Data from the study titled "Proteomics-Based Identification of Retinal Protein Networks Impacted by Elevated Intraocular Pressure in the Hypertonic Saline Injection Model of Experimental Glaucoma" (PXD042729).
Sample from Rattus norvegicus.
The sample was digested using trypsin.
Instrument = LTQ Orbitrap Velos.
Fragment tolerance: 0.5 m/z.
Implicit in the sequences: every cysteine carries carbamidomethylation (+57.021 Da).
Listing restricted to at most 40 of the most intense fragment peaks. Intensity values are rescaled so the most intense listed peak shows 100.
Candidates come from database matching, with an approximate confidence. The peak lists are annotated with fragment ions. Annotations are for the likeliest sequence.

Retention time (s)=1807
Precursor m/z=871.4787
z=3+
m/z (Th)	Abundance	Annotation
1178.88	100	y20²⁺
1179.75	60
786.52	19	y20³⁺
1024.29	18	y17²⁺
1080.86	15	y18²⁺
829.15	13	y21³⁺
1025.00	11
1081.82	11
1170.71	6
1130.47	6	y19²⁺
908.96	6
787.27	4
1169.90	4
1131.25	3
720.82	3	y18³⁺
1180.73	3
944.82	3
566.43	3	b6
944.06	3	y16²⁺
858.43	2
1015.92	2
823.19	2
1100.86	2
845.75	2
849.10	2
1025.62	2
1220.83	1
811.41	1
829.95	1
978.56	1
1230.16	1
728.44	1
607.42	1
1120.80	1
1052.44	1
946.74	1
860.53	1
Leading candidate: AGKPVICATQMLESMIKKPRPTR (0.90)
Modifications: only the fixed ones | Theoretical neutral mass: 2611.4124 Da | Error: +0.7 ppm | Intensity explained: 57% | Cleavages seen: 6 of 22 | Neutral mass: 2611.414 Da | Order not fixed by the main ion series: A1-G2, A8-R23